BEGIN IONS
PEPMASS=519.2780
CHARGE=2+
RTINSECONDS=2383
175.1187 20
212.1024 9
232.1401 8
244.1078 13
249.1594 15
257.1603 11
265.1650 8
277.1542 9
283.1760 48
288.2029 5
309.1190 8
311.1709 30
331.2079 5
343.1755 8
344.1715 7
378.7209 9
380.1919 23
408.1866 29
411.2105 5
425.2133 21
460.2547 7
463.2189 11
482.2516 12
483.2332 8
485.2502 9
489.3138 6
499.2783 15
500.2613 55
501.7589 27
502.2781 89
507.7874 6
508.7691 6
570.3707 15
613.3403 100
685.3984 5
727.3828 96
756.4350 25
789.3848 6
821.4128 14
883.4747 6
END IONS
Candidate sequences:
1. GPGVNPANVGR	0.99
Mods: none
Calculated monoisotopic mass: 1036.5414 Da
Mass error: +0.1 ppm
Matched intensity: 48%
Order not fixed by the main ion series: G1-P2, P6-N8
Fragment ions: 175.1187: y1, 232.1401: y2, 331.2079: y3, 613.3403: y6, 727.3828: y7, 883.4747: y9, 212.1024: b3, 311.1709: b4, 425.2133: b5, 482.2516: y10-NH3²⁺, 408.1866: b5-NH3, 789.3848: b9-NH3, 283.1760: a4

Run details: The digestion used trypsin. Which instrument and fragmentation? LTQ Orbitrap Velos and CID.